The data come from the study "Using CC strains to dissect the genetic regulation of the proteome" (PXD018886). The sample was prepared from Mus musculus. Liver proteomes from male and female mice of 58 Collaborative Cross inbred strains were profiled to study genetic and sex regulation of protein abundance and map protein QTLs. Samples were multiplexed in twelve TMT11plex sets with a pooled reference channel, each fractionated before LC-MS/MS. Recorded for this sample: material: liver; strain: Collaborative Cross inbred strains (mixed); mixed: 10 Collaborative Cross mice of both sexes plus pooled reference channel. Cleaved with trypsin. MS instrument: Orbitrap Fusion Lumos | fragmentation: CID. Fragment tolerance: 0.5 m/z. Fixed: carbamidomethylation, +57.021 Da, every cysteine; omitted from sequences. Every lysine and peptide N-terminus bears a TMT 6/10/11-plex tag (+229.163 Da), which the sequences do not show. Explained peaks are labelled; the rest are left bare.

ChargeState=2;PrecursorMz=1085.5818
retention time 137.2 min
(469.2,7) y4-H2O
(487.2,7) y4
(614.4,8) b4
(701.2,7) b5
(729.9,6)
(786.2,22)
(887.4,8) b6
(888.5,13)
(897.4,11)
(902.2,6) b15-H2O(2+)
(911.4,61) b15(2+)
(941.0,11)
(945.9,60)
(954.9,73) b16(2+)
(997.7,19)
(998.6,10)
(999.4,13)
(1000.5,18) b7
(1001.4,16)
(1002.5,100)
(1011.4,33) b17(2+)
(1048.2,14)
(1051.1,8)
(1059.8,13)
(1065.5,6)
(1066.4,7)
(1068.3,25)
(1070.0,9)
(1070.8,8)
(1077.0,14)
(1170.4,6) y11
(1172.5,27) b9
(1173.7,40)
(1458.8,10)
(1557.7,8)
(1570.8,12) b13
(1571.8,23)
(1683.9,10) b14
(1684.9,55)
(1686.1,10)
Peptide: GLTLSWIGDGNNILHSIM 99%
Mods: only the fixed ones | Monoisotopic mass: 2169.1455 Da | Mass error: +1.6 ppm | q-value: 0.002 | Protein match: Ornithine transcarbamylase, mitochondrial (Otc, P11725) | Residues: 188-205 | Specificity: one end was not made by the enzyme